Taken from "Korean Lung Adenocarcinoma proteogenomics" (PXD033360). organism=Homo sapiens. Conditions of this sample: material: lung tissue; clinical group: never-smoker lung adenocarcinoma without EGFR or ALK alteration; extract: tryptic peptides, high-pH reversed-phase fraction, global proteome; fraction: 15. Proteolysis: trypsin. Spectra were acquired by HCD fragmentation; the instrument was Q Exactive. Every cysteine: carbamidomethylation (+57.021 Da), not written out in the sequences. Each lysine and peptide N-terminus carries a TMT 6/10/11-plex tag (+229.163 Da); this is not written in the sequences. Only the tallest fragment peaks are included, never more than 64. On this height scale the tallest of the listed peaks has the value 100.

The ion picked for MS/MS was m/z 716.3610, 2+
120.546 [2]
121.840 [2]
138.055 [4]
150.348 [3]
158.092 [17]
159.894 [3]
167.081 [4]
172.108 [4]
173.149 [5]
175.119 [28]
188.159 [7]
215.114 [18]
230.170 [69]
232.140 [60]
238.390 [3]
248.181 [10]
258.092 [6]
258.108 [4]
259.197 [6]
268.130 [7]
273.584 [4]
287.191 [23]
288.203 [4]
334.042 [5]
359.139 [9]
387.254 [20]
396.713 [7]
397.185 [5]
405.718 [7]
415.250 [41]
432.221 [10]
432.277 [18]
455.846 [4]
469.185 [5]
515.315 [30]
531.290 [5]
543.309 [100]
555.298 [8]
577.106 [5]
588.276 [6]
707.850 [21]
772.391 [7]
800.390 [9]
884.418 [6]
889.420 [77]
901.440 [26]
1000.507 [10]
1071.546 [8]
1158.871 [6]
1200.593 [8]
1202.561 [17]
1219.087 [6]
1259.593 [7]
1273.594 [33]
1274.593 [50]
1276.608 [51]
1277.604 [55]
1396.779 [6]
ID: GQQPCTVAEGR
Estimated probability: 99%
Formula: C55[13C]4H99N18[15N]O20S
Mass error: -4.5 ppm
Intensity explained: 62%
Backbone bonds with an ion: 9 of 10
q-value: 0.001
Protein match: Scavenger receptor class F member 2 (SCARF2, Q96GP6)
Residues: 291-301
Species: Homo sapiens
Identified fragments:
120.546 [2] ?
121.840 [2] ?
138.055 [4] ?
150.348 [3] ?
158.092 [17] y1-NH3
159.894 [3] ?
167.081 [4] ?
172.108 [4] ?
173.149 [5] ?
175.119 [28] y1
188.159 [7] ?
215.114 [18] y2-NH3
230.170 [69] cleaved tag
232.140 [60] y2
238.390 [3] ?
248.181 [10] ?
258.092 [6] int. PC
258.108 [4] int. AEG
259.197 [6] a1
268.130 [7] ?
273.584 [4] ?
287.191 [23] b1
288.203 [4] ?
334.042 [5] ?
359.139 [9] int. PCT
387.254 [20] a2
396.713 [7] ?
397.185 [5] ?
405.718 [7] ?
415.250 [41] b2
432.221 [10] y4
432.277 [18] ?
455.846 [4] ?
469.185 [5] ?
515.315 [30] a3
531.290 [5] y5
543.309 [100] b3
555.298 [8] ?
577.106 [5] ?
588.276 [6] ?
707.850 [21] precursor-NH3++
772.391 [7] ?
800.390 [9] b5
884.418 [6] b6-NH3
889.420 [77] y8
901.440 [26] b6
1000.507 [10] b7
1071.546 [8] b8
1158.871 [6] ?
1200.593 [8] b9
1202.561 [17] ?
1219.087 [6] ?
1259.593 [7] ?
1273.594 [33] ?
1274.593 [50] ?
1276.608 [51] ?
1277.604 [55] ?
1396.779 [6] ?